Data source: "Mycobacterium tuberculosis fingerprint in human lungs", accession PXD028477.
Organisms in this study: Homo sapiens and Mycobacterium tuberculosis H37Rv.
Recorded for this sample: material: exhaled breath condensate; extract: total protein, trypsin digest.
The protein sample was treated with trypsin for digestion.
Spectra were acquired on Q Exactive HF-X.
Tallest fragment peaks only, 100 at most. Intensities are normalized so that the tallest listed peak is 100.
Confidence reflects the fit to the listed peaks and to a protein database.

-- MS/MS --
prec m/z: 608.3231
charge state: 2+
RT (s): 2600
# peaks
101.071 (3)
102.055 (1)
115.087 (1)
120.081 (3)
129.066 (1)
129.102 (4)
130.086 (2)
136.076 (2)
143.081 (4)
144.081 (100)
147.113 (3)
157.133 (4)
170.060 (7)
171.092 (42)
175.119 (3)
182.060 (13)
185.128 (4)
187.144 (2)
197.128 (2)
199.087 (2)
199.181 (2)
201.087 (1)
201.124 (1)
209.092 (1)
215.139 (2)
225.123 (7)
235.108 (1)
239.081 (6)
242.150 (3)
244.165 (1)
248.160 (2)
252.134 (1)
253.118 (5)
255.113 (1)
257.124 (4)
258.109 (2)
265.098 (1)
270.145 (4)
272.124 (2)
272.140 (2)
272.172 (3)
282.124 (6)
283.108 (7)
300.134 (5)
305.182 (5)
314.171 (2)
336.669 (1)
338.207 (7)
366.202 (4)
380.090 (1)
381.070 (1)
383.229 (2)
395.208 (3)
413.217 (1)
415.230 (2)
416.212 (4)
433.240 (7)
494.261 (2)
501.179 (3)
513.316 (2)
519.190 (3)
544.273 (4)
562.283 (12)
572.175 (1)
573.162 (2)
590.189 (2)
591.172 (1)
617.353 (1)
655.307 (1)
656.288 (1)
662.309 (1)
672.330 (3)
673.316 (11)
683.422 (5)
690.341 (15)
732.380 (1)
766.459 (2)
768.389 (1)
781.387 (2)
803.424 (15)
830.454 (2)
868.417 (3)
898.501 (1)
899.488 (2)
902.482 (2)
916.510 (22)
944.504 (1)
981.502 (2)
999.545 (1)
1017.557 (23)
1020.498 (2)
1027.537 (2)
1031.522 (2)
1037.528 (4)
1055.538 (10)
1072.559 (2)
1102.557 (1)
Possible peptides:
- LAEVADELIDK	90%
Mods: none; Monoisotopic mass: 1214.6394 Da; Explained intensity: 9%; Order taken from the database: E7-D10
Assigned peaks:
m/z 102.055: imm E
m/z 129.102: y1-H2O
m/z 130.086: y1-NH3
m/z 147.113: y1
m/z 157.133: a2
m/z 185.128: b2
m/z 314.171: b3
m/z 617.353: y5
m/z 732.380: y6
m/z 803.424: y7
m/z 902.482: y8
m/z 1031.522: y9
m/z 1102.557: y10